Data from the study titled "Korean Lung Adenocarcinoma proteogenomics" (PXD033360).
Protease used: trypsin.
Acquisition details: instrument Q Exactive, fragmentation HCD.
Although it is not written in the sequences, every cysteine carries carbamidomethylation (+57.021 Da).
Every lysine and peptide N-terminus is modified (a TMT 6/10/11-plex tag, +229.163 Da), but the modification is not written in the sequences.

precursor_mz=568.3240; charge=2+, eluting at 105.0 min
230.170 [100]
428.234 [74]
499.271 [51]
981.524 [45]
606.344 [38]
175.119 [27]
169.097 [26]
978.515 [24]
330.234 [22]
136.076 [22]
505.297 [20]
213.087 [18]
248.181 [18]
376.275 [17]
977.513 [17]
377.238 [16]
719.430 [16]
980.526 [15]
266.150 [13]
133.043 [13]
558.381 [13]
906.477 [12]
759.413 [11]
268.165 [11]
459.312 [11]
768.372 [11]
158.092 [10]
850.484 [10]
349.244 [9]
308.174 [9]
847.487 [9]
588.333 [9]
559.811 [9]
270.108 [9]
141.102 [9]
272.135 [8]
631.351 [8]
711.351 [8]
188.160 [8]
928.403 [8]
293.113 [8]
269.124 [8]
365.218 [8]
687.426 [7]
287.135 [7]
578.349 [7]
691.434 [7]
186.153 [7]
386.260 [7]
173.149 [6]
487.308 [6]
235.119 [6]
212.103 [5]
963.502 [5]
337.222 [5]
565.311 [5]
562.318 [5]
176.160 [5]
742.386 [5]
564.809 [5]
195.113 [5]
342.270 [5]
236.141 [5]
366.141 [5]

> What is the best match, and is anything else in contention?
FQTIQNR
Conf.: 99%

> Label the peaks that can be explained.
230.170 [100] [whole tag]
428.234 [74] [?]
499.271 [51] [?]
981.524 [45] [?]
606.344 [38] [b3]
175.119 [27] [y1]
169.097 [26] [?]
978.515 [24] [?]
330.234 [22] [?]
136.076 [22] [?]
505.297 [20] [b2]
213.087 [18] [?]
248.181 [18] [?]
376.275 [17] [?]
977.513 [17] [?]
377.238 [16] [b1]
719.430 [16] [b4]
980.526 [15] [?]
266.150 [13] [?]
133.043 [13] [?]
558.381 [13] [?]
906.477 [12] [?]
759.413 [11] [y6]
268.165 [11] [?]
459.312 [11] [?]
768.372 [11] [?]
158.092 [10] [y1-17]
850.484 [10] [?]
349.244 [9] [a1]
308.174 [9] [?]
847.487 [9] [b5]
588.333 [9] [b3-18]
559.811 [9] [precursor-17(2+)]
270.108 [9] [?]
141.102 [9] [?]
272.135 [8] [y2-17]
631.351 [8] [y5]
711.351 [8] [?]
188.160 [8] [?]
928.403 [8] [?]
293.113 [8] [?]
269.124 [8] [?]
365.218 [8] [?]
687.426 [7] [?]
287.135 [7] [?]
578.349 [7] [a3]
691.434 [7] [a4]
186.153 [7] [?]
386.260 [7] [?]
173.149 [6] [?]
487.308 [6] [?]
235.119 [6] [?]
212.103 [5] [?]
963.502 [5] [?]
337.222 [5] [?]
565.311 [5] [?]
562.318 [5] [?]
176.160 [5] [?]
742.386 [5] [y6-17]
564.809 [5] [?]
195.113 [5] [?]
342.270 [5] [?]
236.141 [5] [?]
366.141 [5] [?]

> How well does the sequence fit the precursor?
The calculated value is m/z 568.3247, and the resulting error is -1.2 ppm.